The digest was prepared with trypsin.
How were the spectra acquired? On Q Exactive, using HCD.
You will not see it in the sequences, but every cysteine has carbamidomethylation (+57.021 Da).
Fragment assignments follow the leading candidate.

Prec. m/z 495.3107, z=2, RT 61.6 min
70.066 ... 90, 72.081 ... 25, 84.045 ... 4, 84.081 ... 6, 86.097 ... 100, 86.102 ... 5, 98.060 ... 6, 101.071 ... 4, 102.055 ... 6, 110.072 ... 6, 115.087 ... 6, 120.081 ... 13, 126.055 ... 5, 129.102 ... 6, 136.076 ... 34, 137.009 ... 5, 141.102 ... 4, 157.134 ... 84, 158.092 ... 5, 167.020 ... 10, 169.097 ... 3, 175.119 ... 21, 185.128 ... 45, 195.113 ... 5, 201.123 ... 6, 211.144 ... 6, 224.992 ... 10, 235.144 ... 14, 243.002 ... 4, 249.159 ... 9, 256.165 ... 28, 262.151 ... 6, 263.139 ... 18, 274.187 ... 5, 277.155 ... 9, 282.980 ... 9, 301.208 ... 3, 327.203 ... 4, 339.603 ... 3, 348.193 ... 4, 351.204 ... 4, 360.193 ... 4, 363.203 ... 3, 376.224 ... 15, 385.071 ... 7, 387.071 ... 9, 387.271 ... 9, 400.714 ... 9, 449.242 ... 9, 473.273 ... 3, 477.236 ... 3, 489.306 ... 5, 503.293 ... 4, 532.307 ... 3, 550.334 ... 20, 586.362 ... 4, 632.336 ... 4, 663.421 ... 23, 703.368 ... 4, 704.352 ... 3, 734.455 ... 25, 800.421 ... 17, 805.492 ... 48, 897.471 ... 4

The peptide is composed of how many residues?
9 residues.

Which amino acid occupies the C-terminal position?
Arginine, written R.

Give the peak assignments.
86.097 -> immonium L/I, 157.134 -> a2, 805.492 -> y7, 185.128 -> b2, 136.076 -> immonium Y, 256.165 -> b3, 72.081 -> immonium V, 734.455 -> y6, 663.421 -> y5, 175.119 -> y1, 550.334 -> y4, 376.224 -> internal YLV, 387.271 -> y3, 277.155 -> internal LY, 249.159 -> internal LY-CO, 274.187 -> y2, 158.092 -> y1-NH3, 489.306 -> internal LYLV, 348.193 -> internal ALY, 327.203 -> b4

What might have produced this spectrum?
{"ALAALYLVR": "almost certain"}

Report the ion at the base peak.
At m/z 86.097 the ion is immonium L/I, which denotes the immonium ion of leucine or isoleucine.

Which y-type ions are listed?
y1, y2, y3, y4, y5, y6 and y7.

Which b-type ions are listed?
b2, b3 and b4.